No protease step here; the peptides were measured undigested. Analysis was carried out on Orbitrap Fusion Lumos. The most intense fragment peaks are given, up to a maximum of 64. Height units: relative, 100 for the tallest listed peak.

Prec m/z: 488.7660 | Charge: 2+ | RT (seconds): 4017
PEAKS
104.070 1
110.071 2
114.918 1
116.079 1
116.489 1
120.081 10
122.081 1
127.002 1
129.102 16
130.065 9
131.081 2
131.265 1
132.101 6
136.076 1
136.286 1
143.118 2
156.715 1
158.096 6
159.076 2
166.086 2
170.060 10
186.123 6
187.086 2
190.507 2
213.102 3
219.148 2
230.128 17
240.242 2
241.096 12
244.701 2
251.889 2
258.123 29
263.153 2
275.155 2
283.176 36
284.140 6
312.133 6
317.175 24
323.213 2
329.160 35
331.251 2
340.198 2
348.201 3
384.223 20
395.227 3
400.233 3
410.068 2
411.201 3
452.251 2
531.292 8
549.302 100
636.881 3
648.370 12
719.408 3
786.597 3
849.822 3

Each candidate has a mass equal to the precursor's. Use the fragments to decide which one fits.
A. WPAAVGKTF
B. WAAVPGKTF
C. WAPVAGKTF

Selected: B, WAAVPGKTF. b and y ions matched: 4 for A, 9 for B and 5 for C.

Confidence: 99%
Fragment matches:
166.086 → y1
395.227 → y3
452.251 → y4
549.302 → y5
275.155 → y5++
648.370 → y6
719.408 → y7
258.123 → b2
329.160 → b3
531.292 → y5-H2O
230.128 → a2
186.123 → GK internal
283.176 → PGK internal
384.223 → PGKT internal
120.081 → Imm-F